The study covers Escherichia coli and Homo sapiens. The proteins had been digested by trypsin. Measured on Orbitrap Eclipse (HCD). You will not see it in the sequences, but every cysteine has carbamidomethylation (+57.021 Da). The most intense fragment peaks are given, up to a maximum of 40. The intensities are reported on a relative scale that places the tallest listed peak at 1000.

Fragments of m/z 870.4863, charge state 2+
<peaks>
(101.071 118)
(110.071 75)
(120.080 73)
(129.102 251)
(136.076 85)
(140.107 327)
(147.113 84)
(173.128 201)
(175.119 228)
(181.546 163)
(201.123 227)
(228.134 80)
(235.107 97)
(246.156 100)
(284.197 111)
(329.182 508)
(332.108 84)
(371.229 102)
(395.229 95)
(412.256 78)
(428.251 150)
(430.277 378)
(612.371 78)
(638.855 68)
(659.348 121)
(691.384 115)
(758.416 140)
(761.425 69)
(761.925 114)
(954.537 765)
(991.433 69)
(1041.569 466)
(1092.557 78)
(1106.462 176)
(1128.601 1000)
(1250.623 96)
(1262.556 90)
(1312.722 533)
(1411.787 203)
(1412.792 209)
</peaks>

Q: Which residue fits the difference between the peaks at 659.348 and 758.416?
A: Subtraction gives 99.068, which matches the residue mass of valine (V) (99.068).

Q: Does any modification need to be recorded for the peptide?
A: Yes. To be listed: propionylation on K5.

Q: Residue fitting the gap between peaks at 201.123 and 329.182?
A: For a gap of 128.059, the match is glutamine (Q), with residue mass 128.059.

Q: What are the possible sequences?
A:
- SLQVK(prop)SSPVVNDGVVR | 90%

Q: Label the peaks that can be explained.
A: 175.119 = y1 +R, 430.277 = y4 +GVV, 659.348 = y6 +ND, 758.416 = y7 +V, 954.537 = y9 +PV, 1041.569 = y10 +S, 1128.601 = y11 +S, 1312.722 = y12 +K(prop), 1411.787 = y13 +V, 201.123 = b2 +SL, 329.182 = b3 +Q, 428.251 = b4 +V, 612.371 = b5 +K(prop), 761.425 = y14-H2O++, 173.128 = a2, 228.134 = int QV, 284.197 = int VK(prop), 371.229 = int VK(prop)S, 412.256 = int QVK(prop), 101.071 = Q immonium, 761.925 = y14-H2O++ isotope, 1412.792 = y13 isotope

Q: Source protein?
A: G-rich sequence factor 1 (GRSF1, Q12849, Homo sapiens), residues 238 to 253.

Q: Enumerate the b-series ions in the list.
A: b2, b3, b4 and b5.